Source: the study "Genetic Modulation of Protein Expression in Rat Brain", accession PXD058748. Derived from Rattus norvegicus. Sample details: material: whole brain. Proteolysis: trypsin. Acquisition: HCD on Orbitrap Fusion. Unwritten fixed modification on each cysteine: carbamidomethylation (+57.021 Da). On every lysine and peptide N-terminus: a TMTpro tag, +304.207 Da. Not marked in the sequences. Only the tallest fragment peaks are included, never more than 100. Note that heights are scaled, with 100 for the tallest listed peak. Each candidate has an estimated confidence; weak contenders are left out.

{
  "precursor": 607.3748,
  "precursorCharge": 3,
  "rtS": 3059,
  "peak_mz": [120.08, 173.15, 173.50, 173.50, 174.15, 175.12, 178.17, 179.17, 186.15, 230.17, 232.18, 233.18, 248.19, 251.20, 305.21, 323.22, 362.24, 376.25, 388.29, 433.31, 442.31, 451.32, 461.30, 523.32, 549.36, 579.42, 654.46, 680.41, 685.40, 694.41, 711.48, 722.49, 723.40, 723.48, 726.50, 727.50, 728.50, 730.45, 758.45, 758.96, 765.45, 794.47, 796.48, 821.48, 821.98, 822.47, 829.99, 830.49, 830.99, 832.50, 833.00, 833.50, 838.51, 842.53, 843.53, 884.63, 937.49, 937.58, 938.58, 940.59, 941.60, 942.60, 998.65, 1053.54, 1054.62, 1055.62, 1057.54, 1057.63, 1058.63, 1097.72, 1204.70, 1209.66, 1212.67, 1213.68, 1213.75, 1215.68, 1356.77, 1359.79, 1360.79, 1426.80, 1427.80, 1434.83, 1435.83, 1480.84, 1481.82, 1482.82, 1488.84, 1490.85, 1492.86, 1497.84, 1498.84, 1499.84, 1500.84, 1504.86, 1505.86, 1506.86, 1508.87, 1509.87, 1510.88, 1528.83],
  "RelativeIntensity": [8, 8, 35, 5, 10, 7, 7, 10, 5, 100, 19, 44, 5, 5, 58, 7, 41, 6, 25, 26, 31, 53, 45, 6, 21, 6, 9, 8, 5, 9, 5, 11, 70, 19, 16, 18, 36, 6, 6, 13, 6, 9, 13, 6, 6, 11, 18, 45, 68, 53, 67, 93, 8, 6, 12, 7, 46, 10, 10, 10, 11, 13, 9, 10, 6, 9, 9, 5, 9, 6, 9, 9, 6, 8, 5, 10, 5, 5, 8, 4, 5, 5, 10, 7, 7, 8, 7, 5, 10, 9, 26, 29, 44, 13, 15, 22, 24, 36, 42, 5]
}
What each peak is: 451.32: y1+, 442.31: y2++, 998.65: y3+, 1097.72: y4+, 549.36: y4++, 680.41: y6++, 362.24: b1+, 461.30: b2+, 723.40: b4+, 822.47: b5+, 937.49: b6+, 685.40: b7++, 433.31: a2+, 794.47: a5+, 120.08: Imm-F, 305.21: tag ion
Peptide call: GVFDVDKK
Probability: 0.99
PTMs: only the fixed ones
Molecular formula: C65[13C]21H141N13[15N]6O22
Precursor mass error: +0.0 ppm
Residues whose order the peaks leave open: F3-D4